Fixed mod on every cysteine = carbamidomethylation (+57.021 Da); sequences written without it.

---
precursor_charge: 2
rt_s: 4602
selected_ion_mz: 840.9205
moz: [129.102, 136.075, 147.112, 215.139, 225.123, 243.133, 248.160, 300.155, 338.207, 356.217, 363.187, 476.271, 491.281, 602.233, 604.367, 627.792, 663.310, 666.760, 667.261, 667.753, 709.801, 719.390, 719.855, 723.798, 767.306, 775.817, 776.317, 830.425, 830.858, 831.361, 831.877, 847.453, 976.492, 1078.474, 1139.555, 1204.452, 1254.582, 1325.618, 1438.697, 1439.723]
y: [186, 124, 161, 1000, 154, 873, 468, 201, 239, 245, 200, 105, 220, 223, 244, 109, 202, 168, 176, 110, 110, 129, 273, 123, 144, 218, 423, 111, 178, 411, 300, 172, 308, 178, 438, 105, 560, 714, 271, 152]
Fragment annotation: [(147.112, "y1 +K"), (248.160, "y2 +T"), (363.187, "y3 +D"), (491.281, "y4 +K"), (604.367, "y5 +L"), (719.390, "y6 +D"), (847.453, "y7 +Q"), (976.492, "y8 +E"), (1139.555, "y9 +Y"), (1254.582, "y10 +D"), (627.792, "y10 2+"), (1325.618, "y11 +A"), (663.310, "y11 2+"), (1438.697, "y12 +I"), (719.855, "y12 2+"), (243.133, "b2 +EI"), (356.217, "b3 +I"), (129.102, "y1-H2O"), (830.425, "y7-NH3"), (225.123, "b2-H2O"), (338.207, "b3-H2O"), (215.139, "a2"), (300.155, "internal-IAD"), (136.075, "Y immonium")]
Top candidate: EIIADYEQDLKDTK [near certain]
Chemical formula: C73H117N17O28 | Calculated mass: 1679.8254 Da | Mass error: +0.6 ppm | Bond coverage: 12 of 13 | Species: Bacillus atrophaeus

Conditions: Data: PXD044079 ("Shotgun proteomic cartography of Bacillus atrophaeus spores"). Organism of origin: Bacillus atrophaeus ATCC 9372. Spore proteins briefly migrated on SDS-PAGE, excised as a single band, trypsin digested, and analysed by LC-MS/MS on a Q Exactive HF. The enzyme used for digestion was trypsin. Spectrometer: Q Exactive HF.